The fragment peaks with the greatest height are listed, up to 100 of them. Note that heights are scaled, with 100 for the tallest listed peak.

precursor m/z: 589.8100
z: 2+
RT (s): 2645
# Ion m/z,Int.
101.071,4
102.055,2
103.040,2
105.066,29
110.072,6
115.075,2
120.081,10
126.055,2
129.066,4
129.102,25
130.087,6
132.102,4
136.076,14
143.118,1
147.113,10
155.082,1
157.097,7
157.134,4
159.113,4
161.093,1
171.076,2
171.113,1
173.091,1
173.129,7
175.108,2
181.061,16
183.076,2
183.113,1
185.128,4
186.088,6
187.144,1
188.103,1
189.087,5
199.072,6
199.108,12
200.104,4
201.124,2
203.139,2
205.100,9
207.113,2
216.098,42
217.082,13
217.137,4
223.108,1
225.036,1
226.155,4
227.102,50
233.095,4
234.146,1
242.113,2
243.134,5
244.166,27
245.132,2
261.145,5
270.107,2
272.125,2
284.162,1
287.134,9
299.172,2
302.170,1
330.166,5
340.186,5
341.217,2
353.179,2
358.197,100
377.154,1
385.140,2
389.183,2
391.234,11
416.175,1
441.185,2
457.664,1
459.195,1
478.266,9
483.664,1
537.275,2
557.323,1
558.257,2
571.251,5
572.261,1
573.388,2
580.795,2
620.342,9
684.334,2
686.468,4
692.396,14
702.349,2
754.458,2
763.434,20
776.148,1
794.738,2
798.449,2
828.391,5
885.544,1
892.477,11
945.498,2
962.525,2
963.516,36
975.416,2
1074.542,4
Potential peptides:
  SQAQ[+0.9840]ATISFPK (very high)
Theoretical neutral mass: 1177.5979 Da
Mass error: +6.4 ppm
Intensity explained: 38%
Bond coverage: 8 of 10
Organism: Homo sapiens
Labelled peaks:
- imm Q, 101.071
- imm F, 120.081
- y1-18, 129.102
- y1-17, 130.087
- y1, 147.113
- a2, 188.103
- b2-17, 199.072
- b2, 216.098
- y2-18, 226.155
- y2, 244.166
- b3-17, 270.107
- internal AQ[+0.9840]A, 272.125
- internal TIS-18, 284.162
- b3, 287.134
- internal TIS, 302.170
- y3, 391.234
- b4, 416.175
- y4, 478.266
- prec-18(2+), 580.795
- y6, 692.396
- y7, 763.434
- y8, 892.477
- y9-18, 945.498
- y9, 963.516
- y10-17, 1074.542

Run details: Species: Homo sapiens. Recorded for this sample: strain: SUP-B15; material: cells; extract: HLA class I bound peptides (immunoprecipitation); method: Q Exactive. Frag. method: HCD.